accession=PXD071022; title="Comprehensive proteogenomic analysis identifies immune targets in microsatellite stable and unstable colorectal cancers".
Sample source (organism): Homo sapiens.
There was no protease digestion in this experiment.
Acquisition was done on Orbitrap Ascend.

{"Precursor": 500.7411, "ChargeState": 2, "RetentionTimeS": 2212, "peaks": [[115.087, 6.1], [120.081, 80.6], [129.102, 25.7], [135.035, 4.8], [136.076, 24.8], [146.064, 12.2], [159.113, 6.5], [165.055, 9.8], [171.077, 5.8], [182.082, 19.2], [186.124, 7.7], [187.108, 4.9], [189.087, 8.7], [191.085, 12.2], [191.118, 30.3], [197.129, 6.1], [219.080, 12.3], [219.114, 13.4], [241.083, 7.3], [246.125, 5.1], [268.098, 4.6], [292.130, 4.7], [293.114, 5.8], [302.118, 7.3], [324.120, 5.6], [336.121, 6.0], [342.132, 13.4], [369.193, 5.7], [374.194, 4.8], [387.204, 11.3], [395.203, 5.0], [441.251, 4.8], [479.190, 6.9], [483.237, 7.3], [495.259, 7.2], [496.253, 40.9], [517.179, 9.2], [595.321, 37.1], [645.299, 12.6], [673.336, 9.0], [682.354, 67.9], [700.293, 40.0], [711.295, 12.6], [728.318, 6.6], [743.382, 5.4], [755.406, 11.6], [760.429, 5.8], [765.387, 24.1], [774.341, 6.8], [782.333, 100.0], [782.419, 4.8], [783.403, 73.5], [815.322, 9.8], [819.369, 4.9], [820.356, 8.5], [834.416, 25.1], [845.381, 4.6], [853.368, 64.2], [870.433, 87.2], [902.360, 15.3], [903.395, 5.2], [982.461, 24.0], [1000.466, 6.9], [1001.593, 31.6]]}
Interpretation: QETFGKQY, highly likely
Formula: C45H65N11O15
Calculated mass: 999.4662 Da
Mass error: +1.5 ppm
Share of listed intensity explained: 15%
Bond coverage: 3 of 7
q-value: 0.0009
From protein: Ras-related protein Rab-28 (RAB28, P51157)
Residues: 34-41
Species: Homo sapiens
Neutral mass: 999.468 Da
Order taken from the database: Q1-E2, T3-F4, G5-Q7
What each peak is: 120.081 = imm. F, 136.076 = imm. Y, 182.082 = y1, 241.083 = b2-NH3, 292.130 = y2-H2O, 293.114 = y2-NH3, 342.132 = b3-NH3, 495.259 = y4, 673.336 = b6-H2O, 743.382 = y6
Probable second peptide in the scan: MSTSVTRGY (2+, m/z 501.24): 219.080 = b2, 395.203 = y3, 496.253 = y4, 595.321 = y5, 682.354 = y6, 783.403 = y7, 870.433 = y8